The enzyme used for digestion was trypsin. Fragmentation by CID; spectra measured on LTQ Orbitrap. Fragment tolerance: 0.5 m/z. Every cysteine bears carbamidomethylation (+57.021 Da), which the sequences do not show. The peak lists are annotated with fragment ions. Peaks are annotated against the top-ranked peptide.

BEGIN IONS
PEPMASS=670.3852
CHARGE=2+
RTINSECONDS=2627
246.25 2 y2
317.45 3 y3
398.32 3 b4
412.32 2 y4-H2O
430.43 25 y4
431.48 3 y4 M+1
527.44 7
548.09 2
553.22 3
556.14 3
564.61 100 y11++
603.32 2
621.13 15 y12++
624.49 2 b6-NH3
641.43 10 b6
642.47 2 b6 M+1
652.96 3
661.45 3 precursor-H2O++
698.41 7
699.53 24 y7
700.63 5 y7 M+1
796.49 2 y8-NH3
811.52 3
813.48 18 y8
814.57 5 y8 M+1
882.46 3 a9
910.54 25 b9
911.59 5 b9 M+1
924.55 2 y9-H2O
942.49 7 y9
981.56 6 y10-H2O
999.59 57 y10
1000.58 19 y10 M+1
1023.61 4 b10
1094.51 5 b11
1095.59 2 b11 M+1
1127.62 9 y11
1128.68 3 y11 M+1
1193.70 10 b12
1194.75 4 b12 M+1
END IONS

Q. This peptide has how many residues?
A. 13 residues in total.

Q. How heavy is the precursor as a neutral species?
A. 1338.756 Da, found by subtracting 1.00728 from the m/z and multiplying the difference by 2.

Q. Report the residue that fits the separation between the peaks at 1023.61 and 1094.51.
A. Spacing 70.90 -> alanine (A), residue mass 71.04.

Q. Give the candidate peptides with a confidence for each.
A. VLKGENPGDIAVK
Match probability: 99%

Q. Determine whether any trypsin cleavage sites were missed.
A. Uncut after K3; total 1.

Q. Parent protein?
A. ABC transporter substrate-binding protein (GFL91_13025, A0A8I2GQ63, Rhizobium leguminosarum), residues 271 to 283 (other genes whose proteins hold it: 1).

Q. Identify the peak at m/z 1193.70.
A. The annotation at m/z 1193.70 is b12, which stands for the first 12 residues (VLKGENPGDIAV), charge 1+.

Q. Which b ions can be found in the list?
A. b4, b6, b9, b10, b11 and b12.